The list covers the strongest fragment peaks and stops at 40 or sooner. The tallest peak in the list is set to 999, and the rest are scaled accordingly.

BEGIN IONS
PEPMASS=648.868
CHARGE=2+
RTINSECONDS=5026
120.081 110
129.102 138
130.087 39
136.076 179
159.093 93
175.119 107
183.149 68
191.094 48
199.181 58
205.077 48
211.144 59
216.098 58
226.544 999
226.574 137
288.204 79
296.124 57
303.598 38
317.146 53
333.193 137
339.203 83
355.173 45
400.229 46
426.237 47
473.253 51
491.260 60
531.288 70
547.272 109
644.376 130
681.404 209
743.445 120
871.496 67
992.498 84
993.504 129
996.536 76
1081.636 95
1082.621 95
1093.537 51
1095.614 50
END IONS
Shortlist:
1) QSPLQVLADAVR | 0.99
Chemical formula: C56H97N17O18
Cleavages seen: 6 of 11
Precursor neutral mass: 1295.721 Da
Residues the ladder does not order: Q1-S2, P3-L4, A8-V11
Fragment ions:
175.119 y1
216.098 b2
296.124 b3-NH3
426.237 b4
531.288 y5
644.376 y6
743.445 y7
871.496 y8
1081.636 y10

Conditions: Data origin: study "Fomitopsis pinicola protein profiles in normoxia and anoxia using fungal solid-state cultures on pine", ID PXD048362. The sample was obtained from Fomitopsis pinicola. The peptides come from proteins digested with trypsin. Analysis was carried out on Orbitrap Exploris 480.